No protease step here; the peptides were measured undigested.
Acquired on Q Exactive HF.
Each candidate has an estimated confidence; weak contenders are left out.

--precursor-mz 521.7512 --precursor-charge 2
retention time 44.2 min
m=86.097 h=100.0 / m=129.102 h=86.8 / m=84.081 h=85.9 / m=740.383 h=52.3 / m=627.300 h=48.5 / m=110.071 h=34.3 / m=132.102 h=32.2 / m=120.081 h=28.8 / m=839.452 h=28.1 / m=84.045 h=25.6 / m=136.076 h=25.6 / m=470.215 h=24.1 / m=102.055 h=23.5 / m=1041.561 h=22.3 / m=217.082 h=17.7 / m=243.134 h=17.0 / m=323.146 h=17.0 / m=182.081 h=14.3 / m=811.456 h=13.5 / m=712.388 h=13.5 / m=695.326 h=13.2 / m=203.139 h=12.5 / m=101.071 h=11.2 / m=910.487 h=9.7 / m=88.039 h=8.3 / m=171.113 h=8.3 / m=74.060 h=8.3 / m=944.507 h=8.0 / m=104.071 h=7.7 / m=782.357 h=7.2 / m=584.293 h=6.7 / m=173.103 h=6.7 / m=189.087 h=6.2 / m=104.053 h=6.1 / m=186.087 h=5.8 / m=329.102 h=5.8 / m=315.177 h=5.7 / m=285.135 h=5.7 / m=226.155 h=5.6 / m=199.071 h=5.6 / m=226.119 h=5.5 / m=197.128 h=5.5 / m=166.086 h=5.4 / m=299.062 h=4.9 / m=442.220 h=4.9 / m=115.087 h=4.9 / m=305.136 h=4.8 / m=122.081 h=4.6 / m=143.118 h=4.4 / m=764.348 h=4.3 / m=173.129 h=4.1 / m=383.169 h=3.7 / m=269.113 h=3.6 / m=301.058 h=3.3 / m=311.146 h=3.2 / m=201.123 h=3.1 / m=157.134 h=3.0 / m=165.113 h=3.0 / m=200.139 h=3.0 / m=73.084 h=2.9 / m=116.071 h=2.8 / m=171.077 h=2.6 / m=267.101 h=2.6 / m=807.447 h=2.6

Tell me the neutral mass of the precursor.
Neutral mass: 1041.488 Da; formula: (m/z − 1.00728) × 2.

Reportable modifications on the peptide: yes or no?
Modifications to report: none.

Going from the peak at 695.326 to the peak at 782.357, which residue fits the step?
The gap is 87.031, which matches serine (S), residue mass 87.032.

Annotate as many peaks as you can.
{"imm E-H2O": 84.045, "imm L/I": 86.097, "imm Q": 101.071, "imm E": 102.055, "imm H": 110.071, "imm F": 120.081, "y1": 132.102, "b2": 186.087, "y2-H2O": 243.134, "b3-H2O": 305.136, "b3": 323.146, "b7-NH3²⁺": 383.169, "a4": 442.220, "b4": 470.215, "b6": 695.326, "b7-H2O": 764.348, "b7": 782.357}

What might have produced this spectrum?
NAHFPQSEL 99%

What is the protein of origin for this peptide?
DNA-directed RNA polymerase I subunit RPA1 (POLR1A, O95602, Homo sapiens), residues 595 to 603.

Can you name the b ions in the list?
b2, b3, b4, b6 and b7.

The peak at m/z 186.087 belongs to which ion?
m/z 186.087 is due to b2, that is, the first 2 residues (NA), charge 1+.

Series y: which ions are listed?
y1.